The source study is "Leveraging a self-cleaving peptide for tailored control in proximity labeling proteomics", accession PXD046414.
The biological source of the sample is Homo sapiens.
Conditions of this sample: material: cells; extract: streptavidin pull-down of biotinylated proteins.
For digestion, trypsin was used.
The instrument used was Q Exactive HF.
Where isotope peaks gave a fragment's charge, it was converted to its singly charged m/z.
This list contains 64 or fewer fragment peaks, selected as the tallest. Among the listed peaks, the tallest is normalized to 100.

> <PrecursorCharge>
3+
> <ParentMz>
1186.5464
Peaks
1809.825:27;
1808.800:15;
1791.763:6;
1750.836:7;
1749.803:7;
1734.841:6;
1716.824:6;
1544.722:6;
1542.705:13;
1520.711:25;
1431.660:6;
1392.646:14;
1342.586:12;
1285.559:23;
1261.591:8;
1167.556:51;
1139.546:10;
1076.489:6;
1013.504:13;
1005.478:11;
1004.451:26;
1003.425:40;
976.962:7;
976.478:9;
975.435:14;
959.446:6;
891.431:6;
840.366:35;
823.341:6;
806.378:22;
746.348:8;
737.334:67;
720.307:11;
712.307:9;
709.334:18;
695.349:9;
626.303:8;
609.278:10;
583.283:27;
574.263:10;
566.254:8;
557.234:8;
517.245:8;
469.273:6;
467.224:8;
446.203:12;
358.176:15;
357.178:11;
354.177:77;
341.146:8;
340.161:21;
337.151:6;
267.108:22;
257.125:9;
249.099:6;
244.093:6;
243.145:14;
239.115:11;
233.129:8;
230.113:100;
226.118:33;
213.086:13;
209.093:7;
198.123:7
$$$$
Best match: HEPYGQQYPGQGPPSGQPPYGGHQPGLYPQQPN
Estimated probability: 90%
Modifications: none; Backbone bonds with an ion: 14 of 32; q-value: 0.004; Species: Homo sapiens; Precursor neutral mass: 3556.617 Da; Residues whose order the peaks leave open: H1-E2, P3-Q6, P9-Q11, P14-Q17, P18-Y20, G21-Q24, P25-L27, P29-Q30, P32-N33
Ions assigned: 230.113 y2, 354.177 internal-PQQ, 1003.425 b8, 840.366 b7, 226.118 internal-QP, 583.283 y5, 1285.559 b11, 267.108 b2, 340.161 y3-H2O, 358.176 y3, 1808.800 b17, 975.435 a8, 1392.646 y13, 1013.504 y9, 213.086 y2-NH3, 446.203 internal-PYGQ, 1342.586 b12, 720.307 b13++, 239.115 a2, 609.278 internal-PPYGGH, 574.263 internal-PYGQQ, 257.125 internal-QQ, 712.307 b6, 566.254 y5-NH3, 467.224 internal-PPSGQ, 746.348 y6, 341.146 y3-NH3, 1261.591 y11-NH3, 1749.803 y16, 198.123 internal-QP-CO, 249.099 b2-H2O, 823.341 b7-NH3, 1791.763 b17-NH3, 959.446 y18-NH3++